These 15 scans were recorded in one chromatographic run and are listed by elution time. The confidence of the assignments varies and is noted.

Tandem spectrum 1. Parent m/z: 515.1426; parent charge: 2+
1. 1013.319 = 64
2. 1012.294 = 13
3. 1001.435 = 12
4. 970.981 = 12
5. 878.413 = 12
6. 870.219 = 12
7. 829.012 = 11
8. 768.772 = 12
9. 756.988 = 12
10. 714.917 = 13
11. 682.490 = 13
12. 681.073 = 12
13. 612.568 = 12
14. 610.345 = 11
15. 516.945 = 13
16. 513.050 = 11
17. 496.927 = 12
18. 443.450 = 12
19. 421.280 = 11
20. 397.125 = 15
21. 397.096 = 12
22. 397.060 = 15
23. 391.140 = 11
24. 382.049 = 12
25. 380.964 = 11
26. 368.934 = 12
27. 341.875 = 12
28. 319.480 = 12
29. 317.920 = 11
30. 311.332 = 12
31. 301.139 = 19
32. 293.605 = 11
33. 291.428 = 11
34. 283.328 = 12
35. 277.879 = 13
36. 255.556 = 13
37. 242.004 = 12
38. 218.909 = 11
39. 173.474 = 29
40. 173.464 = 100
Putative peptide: no confident match

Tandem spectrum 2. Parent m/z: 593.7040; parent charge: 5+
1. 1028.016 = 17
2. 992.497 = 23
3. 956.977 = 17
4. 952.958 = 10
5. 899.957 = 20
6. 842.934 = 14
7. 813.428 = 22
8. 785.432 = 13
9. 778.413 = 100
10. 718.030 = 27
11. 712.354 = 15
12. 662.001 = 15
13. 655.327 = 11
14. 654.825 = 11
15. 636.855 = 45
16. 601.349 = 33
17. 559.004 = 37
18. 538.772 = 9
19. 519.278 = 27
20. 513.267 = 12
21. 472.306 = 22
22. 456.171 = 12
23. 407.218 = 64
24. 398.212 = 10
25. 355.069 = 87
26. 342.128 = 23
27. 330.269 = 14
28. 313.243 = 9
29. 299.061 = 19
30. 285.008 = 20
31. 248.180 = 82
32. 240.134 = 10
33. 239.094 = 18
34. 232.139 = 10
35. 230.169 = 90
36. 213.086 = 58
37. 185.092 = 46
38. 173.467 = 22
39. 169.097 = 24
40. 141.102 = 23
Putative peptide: no peptide assigned

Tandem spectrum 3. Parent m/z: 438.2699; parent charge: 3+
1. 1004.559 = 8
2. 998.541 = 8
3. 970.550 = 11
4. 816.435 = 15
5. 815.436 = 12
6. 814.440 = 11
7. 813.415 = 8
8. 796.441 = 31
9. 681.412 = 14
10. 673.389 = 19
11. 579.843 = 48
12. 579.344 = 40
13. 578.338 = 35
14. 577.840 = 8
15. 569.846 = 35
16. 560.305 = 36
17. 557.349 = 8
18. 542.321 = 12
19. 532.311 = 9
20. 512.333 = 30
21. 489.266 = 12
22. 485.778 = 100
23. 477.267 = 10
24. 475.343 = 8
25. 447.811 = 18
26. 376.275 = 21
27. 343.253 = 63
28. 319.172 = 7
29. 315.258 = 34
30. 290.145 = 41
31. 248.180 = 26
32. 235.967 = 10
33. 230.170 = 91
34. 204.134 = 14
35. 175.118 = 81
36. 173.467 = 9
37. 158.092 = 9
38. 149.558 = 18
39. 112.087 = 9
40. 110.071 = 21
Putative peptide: [TMT6plex]-LPPK[TMT6plex]EDR [low, 55%]
Assignments: 485.778 = y6 2+, 230.170 = whole tag, 175.118 = y1, 343.253 = b1, 290.145 = y2, 569.846 = b6 2+, 315.258 = a1, 796.441 = internal PPK[TMT6plex]ED, 512.333 = b5 2+, 447.811 = b4 2+, 681.412 = internal PPK[TMT6plex]E, 970.550 = y6, 477.267 = y6-NH3 2+, 112.087 = R-NH3 immonium, 158.092 = y1-NH3

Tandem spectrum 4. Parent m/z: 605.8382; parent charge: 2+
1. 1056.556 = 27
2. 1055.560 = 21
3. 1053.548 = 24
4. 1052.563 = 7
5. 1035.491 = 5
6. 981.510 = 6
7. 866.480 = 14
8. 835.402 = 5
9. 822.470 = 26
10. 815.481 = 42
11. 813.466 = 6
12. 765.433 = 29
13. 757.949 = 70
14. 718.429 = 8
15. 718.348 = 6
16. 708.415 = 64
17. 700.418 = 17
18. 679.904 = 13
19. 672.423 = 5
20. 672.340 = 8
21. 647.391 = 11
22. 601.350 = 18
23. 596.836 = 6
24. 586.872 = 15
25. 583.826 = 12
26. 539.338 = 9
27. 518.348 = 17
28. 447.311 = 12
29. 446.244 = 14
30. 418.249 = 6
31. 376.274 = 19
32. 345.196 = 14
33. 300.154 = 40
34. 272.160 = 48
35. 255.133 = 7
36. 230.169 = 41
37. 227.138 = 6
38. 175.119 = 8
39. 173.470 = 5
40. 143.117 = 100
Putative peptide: none found

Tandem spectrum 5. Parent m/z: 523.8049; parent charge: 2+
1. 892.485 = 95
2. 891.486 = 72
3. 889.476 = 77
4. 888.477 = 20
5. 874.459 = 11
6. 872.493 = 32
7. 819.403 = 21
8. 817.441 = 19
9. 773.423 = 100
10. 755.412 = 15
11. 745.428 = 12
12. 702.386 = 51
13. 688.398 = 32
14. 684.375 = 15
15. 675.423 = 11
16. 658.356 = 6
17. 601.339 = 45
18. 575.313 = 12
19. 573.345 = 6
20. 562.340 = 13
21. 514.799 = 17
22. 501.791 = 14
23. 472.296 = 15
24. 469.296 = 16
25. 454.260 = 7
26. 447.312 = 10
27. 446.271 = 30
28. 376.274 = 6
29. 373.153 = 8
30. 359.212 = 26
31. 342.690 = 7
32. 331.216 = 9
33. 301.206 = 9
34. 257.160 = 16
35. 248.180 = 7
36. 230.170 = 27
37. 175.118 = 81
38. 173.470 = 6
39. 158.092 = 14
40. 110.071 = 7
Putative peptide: [TMT6plex]-ELESALR [very low, 30%]
Assignments: 175.118 = y1, 601.339 = b3, 688.398 = y6, 872.493 = b6, 446.271 = y4, 230.170 = whole tag, 359.212 = b1, 514.799 = prec-H2O 2+, 472.296 = b2, 158.092 = y1-NH3, 575.313 = y5, 331.216 = a1, 573.345 = a3

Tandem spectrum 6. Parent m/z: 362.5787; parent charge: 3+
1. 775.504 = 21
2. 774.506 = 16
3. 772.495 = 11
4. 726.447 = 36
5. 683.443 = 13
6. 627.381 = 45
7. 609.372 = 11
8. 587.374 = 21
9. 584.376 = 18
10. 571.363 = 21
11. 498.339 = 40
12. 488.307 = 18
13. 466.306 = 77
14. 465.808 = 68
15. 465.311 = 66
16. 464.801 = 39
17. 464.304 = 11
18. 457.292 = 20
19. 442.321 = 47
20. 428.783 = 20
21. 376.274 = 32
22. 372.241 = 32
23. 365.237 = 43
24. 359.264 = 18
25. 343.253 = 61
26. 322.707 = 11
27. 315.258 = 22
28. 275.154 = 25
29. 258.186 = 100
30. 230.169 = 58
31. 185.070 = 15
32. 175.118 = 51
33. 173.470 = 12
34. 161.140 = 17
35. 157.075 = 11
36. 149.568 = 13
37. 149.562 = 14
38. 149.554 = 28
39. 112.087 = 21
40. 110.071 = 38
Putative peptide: none found

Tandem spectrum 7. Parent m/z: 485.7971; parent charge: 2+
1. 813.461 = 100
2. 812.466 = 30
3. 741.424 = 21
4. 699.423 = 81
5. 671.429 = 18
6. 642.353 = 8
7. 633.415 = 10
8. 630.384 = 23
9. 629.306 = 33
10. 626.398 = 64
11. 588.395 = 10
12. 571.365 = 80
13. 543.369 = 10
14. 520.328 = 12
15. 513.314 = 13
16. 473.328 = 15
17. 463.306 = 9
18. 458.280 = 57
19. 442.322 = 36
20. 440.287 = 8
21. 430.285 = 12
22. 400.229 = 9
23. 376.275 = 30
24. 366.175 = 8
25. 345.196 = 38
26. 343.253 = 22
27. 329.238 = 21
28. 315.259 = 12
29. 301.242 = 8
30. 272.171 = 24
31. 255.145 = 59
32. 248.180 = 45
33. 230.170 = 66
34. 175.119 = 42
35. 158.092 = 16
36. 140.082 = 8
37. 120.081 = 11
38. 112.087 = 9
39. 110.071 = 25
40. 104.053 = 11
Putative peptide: unknown

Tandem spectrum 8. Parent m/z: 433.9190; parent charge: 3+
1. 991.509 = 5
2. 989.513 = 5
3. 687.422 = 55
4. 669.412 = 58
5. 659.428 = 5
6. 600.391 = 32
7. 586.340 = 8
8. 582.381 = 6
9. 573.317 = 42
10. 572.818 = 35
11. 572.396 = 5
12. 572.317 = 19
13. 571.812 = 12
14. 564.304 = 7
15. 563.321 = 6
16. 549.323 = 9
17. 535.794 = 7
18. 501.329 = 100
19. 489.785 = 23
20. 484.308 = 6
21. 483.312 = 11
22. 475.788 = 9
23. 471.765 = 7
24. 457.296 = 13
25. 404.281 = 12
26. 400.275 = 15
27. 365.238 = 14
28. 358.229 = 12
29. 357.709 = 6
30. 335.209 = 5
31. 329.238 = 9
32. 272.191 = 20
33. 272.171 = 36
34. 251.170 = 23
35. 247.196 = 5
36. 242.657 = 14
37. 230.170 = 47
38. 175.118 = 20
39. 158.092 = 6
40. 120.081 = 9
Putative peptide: no reliable match

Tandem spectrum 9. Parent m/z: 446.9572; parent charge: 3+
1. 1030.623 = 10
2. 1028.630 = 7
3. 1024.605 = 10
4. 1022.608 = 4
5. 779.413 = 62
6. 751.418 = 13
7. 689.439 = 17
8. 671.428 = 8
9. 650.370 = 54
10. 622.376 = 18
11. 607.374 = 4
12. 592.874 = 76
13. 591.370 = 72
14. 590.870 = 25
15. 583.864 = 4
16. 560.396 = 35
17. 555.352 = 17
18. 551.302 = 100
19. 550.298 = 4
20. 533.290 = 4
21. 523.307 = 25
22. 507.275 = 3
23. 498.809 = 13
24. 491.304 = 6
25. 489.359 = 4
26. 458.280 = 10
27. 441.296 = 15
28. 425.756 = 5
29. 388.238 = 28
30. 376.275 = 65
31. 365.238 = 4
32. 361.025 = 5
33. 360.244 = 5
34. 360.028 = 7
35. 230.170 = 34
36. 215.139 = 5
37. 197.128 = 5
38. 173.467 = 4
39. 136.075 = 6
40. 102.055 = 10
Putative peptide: [TMT6plex]-IVHRDLK[TMT6plex] [low, 45%]
Assignments: 376.275 = y1, 230.170 = whole tag, 498.809 = y6 2+, 425.756 = b5 2+, 489.359 = y2

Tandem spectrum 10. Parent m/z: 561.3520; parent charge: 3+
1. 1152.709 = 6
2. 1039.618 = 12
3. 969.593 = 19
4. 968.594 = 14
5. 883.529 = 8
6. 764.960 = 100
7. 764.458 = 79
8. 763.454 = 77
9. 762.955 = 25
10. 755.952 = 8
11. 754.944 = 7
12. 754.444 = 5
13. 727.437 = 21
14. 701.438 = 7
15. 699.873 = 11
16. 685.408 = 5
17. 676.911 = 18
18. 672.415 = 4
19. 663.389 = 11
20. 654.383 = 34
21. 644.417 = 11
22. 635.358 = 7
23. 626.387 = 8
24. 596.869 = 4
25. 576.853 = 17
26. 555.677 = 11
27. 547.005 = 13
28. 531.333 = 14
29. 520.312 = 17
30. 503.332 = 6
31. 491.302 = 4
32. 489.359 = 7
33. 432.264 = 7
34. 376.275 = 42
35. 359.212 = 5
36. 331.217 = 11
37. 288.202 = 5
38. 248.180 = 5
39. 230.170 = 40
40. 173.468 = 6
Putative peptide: unidentified

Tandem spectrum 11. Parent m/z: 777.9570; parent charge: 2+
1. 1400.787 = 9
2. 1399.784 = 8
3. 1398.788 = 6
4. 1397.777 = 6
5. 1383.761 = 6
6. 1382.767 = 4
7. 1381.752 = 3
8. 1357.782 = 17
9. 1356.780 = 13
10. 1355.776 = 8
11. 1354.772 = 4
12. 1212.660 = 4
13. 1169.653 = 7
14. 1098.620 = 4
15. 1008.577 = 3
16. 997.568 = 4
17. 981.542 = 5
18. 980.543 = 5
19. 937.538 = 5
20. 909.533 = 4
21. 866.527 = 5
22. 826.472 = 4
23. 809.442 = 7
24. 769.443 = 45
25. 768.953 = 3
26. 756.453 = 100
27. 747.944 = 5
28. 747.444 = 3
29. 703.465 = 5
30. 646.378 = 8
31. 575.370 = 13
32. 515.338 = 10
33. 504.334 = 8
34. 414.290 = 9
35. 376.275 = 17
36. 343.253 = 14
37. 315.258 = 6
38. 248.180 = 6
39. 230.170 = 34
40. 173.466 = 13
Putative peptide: [TMT6plex]-IAEHTRNQK[TMT6plex] [moderate, 80%]
Assignments: 769.443 = prec-NH3 2+, 230.170 = whole tag, 376.275 = y1, 343.253 = b1, 515.338 = a3, 414.290 = b2, 504.334 = y2, 315.258 = a1, 937.538 = b6, 1212.660 = y8, 768.953 = prec-H2O 2+

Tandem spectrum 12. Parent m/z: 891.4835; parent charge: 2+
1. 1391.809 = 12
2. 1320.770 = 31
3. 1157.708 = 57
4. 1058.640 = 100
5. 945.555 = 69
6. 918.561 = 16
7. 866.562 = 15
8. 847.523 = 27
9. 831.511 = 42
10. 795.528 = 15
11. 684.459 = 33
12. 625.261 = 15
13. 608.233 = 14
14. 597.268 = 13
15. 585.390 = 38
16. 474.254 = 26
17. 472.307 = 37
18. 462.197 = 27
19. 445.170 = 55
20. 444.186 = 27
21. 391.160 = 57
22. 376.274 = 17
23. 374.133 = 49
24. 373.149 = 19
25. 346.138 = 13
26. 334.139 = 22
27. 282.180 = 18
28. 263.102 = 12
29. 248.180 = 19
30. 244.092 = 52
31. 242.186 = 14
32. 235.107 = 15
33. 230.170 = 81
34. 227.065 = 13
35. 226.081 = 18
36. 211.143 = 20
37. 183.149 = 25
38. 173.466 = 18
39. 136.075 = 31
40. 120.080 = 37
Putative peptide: no peptide assigned

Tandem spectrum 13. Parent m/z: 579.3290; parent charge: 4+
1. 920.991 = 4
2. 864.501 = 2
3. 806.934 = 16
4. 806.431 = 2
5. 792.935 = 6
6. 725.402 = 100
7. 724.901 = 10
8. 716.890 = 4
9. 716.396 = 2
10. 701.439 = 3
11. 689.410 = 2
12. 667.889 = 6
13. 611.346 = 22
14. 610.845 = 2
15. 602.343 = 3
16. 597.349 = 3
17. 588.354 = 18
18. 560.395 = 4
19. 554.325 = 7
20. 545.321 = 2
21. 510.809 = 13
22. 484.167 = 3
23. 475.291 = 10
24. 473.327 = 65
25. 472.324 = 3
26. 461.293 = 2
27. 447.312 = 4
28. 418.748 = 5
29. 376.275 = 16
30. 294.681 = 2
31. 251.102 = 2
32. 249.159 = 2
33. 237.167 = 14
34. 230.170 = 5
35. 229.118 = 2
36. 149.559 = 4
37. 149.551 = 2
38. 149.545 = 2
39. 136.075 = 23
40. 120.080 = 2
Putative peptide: no peptide assigned

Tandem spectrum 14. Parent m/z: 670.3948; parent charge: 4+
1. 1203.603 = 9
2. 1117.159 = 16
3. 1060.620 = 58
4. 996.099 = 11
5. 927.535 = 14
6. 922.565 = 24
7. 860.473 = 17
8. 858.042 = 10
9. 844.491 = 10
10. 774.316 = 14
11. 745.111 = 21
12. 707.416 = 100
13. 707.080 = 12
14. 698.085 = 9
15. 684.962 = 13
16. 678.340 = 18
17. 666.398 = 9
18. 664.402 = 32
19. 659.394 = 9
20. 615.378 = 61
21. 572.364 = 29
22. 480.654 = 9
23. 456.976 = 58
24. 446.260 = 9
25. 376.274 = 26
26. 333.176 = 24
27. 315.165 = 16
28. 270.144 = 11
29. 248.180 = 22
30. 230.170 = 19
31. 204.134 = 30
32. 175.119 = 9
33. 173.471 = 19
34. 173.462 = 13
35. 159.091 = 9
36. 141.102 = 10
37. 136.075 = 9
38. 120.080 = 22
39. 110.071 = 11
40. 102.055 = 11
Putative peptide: none found

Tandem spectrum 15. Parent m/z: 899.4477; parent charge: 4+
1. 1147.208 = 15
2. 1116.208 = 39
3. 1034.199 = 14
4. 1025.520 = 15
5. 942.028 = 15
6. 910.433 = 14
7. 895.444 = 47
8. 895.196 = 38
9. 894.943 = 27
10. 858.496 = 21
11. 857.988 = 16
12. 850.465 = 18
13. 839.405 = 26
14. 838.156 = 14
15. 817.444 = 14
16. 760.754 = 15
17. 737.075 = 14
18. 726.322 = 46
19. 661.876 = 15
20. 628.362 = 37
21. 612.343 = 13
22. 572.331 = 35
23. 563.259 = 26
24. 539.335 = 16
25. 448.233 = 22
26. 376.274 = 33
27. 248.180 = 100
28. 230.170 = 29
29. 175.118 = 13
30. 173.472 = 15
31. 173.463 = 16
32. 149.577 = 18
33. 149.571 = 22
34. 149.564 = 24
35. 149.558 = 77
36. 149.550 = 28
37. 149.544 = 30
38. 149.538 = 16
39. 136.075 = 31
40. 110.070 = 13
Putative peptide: no peptide assigned

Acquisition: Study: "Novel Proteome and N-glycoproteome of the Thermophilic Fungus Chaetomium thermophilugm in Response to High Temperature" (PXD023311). organism=Thermochaetoides thermophila. Conditions of this sample: strain: CGMCC 3.17990; material: mycelium; medium: CCM medium; time: 3 days growth; temperature: 30, 50 and 55 °C mixed in one TMT set; fraction: 6. The enzyme used for digestion was trypsin. Mass spectrometer Q Exactive Plus, fragmentation HCD.